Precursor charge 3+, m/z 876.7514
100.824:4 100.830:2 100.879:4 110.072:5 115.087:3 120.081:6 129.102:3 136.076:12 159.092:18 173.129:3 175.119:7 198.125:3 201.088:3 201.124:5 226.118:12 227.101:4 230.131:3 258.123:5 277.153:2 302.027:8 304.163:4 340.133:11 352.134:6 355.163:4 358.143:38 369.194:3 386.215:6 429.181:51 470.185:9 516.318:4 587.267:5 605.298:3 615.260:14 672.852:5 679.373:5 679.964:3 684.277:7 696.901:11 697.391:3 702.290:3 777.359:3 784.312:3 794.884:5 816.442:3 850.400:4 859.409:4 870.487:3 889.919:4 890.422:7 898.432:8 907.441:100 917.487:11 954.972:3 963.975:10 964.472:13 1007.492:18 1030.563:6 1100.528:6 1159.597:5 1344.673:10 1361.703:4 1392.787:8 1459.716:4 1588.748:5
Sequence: C[Pyro-carbamidomethyl]TLAWSLPQEDGGAEITHYIVER (confidence 0.70)
Neutral mass: 2627.232 Da
Explained peaks: 175.119: y(1), 304.163: y(2), 516.318: y(4), 679.373: y(5), 816.442: y(6), 917.487: y(7), 1030.563: y(8), 1159.597: y(9), 1344.673: y(12), 672.852: y(12) 2+, 1459.716: y(13), 1588.748: y(14), 794.884: y(14) 2+, 907.441: y(16) 2+, 963.975: y(17) 2+, 1007.492: y(18) 2+, 1100.528: y(19) 2+, 358.143: b(3), 429.181: b(4), 615.260: b(5), 702.290: b(6), 850.400: y(15)-NH3 2+, 898.432: y(16)-H2O 2+, 954.972: y(17)-H2O 2+, 340.133: b(3)-H2O, 684.277: b(6)-H2O, 587.267: a(5), 173.129: int SL-CO, 198.125: int PQ-CO, 201.088: int AE, 201.124: int SL, 226.118: int PQ, 230.131: int AW-CO, 258.123: int AW, 277.153: int YI, 355.163: int PQE, 470.185: int PQED, 110.072: imm(H), 136.076: imm(Y), 159.092: imm(W), 964.472: y(17) 2+ iso1

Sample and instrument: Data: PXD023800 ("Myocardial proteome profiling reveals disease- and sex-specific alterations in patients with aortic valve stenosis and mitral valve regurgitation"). Organism of origin: Homo sapiens. Sample conditions: run type: pooled QC; method: Q Exactive HF-X, label-free data-dependent acquisition, unfractionated. Digest: trypsin. Fragmentation = HCD.